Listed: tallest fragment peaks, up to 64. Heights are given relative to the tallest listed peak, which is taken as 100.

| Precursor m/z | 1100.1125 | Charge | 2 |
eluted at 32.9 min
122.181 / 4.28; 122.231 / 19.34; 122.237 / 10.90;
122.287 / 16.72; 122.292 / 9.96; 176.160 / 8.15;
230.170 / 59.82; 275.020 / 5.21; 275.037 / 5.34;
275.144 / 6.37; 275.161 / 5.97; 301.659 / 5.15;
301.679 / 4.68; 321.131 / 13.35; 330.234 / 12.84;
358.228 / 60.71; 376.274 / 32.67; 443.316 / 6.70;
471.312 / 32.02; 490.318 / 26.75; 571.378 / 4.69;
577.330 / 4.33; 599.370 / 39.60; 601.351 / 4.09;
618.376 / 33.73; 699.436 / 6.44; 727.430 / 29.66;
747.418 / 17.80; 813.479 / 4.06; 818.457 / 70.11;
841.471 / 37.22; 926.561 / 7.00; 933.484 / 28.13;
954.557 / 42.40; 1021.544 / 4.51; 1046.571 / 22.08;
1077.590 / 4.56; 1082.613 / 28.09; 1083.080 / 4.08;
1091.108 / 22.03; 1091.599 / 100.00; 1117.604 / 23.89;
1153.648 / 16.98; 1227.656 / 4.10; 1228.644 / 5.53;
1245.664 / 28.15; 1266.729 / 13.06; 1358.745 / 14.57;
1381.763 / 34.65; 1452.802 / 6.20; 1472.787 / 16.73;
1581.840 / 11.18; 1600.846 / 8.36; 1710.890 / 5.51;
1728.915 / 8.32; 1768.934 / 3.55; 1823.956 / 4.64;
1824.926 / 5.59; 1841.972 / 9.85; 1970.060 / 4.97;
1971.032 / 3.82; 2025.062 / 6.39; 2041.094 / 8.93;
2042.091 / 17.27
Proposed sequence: (tmt)-QLQQNIQALDAEQNK(tmt)
How sure: 0.99
Next best: nothing close
Elemental formula: C88[13C]8H161N25[15N]2O31
Calculated mass: 2198.2061 Da
Matched intensity: 83%
Cleavages seen: 14 of 14
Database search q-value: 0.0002
Order not fixed by the main ion series: none
Annotated peaks:
mz,ion
230.170,intact tag
330.234,a1
358.228,b1
376.274,y1
443.316,a2
471.312,b2
490.318,y2
571.378,a3
599.370,b3
601.351,y3-17
618.376,y3
699.436,a4
727.430,b4
747.418,y4
813.479,a5
818.457,y5
841.471,b5
926.561,a6
933.484,y6
954.557,b6
1046.571,y7
1082.613,b7
1091.108,parent-18(2+)
1091.599,parent-17(2+)
1117.604,y8
1153.648,b8
1227.656,y9-18
1228.644,y9-17
1245.664,y9
1266.729,b9
1358.745,y10
1381.763,b10
1452.802,b11
1472.787,y11
1581.840,b12
1600.846,y12
1710.890,y13-18
1728.915,y13
1823.956,b14

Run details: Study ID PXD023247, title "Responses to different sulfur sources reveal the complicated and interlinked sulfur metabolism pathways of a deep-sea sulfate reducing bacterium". Origin (species): Oceanidesulfovibrio marinus. Sample conditions: run type: fraction series; strain: CS1; material: cells. The sample was digested using trypsin. Fragmentation: HCD; instrument: Q Exactive Plus.